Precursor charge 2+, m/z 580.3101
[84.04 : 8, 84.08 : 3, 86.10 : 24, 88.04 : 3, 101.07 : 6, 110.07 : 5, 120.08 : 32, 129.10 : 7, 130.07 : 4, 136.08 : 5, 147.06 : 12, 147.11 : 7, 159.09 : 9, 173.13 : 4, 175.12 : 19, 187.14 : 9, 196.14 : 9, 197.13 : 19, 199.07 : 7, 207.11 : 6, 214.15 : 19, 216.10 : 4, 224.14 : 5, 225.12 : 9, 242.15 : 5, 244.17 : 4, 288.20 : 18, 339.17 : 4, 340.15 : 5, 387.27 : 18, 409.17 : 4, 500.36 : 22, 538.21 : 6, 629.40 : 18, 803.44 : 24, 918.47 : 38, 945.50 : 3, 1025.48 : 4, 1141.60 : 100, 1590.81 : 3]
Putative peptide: QLDC(+71.04)ELVIR (45%); or QLDC(+71.04)EIVIR (45%)
Observed mass: 1158.606 Da
Assignments for the leading candidate:
[84.04 : 8 [Imm-E-H2O], 84.08 : 3 [?], 86.10 : 24 [Imm-L/I], 88.04 : 3 [Imm-D], 101.07 : 6 [a1], 110.07 : 5 [?], 120.08 : 32 [?], 129.10 : 7 [?], 130.07 : 4 [?], 136.08 : 5 [?], 147.06 : 12 [?], 147.11 : 7 [?], 159.09 : 9 [?], 173.13 : 4 [?], 175.12 : 19 [y1], 187.14 : 9 [?], 196.14 : 9 [?], 197.13 : 19 [?], 199.07 : 7 [?], 207.11 : 6 [?], 214.15 : 19 [a2], 216.10 : 4 [?], 224.14 : 5 [b2-H2O], 225.12 : 9 [b2-NH3], 242.15 : 5 [b2], 244.17 : 4 [?], 288.20 : 18 [y2], 339.17 : 4 [b3-H2O], 340.15 : 5 [b3-NH3], 387.27 : 18 [y3], 409.17 : 4 [?], 500.36 : 22 [y4], 538.21 : 6 [?], 629.40 : 18 [y5], 803.44 : 24 [y6], 918.47 : 38 [y7], 945.50 : 3 [?], 1025.48 : 4 [?], 1141.60 : 100 [?], 1590.81 : 3 [?]]

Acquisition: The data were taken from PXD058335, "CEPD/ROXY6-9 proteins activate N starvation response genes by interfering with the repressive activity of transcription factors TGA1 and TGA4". Organism: Arabidopsis thaliana. Sample details: strain: Col-0; material: root; treatment: biotin 150 µM, 1 h; extract: streptavidin pull-down of biotinylated proteins. The peptides come from proteins digested with trypsin. For these measurements the instrument was Q Exactive HF. Processing: isotope clusters collapsed and converted to charge 1; other peaks left as measured.